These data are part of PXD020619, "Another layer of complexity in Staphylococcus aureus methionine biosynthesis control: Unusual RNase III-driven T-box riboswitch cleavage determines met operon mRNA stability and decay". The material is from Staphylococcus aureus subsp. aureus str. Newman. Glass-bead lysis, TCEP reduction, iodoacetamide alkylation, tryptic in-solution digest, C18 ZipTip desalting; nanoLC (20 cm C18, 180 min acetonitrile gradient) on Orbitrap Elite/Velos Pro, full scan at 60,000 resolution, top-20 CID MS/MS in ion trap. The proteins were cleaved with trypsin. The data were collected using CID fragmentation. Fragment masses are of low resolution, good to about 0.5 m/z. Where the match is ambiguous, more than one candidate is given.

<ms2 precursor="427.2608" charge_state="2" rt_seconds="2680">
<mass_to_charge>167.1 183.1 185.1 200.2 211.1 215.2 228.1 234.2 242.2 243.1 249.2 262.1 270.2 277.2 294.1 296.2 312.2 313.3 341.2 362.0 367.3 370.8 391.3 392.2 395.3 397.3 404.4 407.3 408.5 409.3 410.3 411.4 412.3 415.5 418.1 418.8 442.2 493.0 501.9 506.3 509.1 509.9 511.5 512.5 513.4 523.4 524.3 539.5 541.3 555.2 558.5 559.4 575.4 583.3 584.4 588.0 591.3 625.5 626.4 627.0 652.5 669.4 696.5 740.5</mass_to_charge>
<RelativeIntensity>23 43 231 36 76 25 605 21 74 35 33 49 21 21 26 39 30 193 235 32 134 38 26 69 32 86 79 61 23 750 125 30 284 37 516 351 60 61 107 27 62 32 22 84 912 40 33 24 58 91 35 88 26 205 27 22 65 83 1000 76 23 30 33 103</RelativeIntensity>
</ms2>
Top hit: LNITVQR(+10)
Match confidence: confident
Competing matches: none found
Molecular formula: C30[13C]6H66N8[15N]4O11; Calculated mass: 852.5057 Da; Error: +1.6 ppm; Intensity explained: 57%; Bond coverage: 6 of 6; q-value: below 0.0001; Protein: Pyridoxal 5'-phosphate synthase subunit PdxT (pdxT, A6QEH2); Location: 95-101; Measured neutral mass: 852.507 Da; Stretches of unproven order: none
What each peak is: 185.1 y1, 412.3 y3, 513.4 y4, 626.4 y5, 740.5 y6, 228.1 b2, 341.2 b3, 442.2 b4, 541.3 b5, 669.4 b6, 167.1 y1-H2O, 296.2 y2-NH3, 395.3 y3-NH3, 211.1 b2-NH3, 523.4 b5-H2O, 652.5 b6-NH3, 200.2 a2, 313.3 a3 or y2, 418.1 precursor-H2O²⁺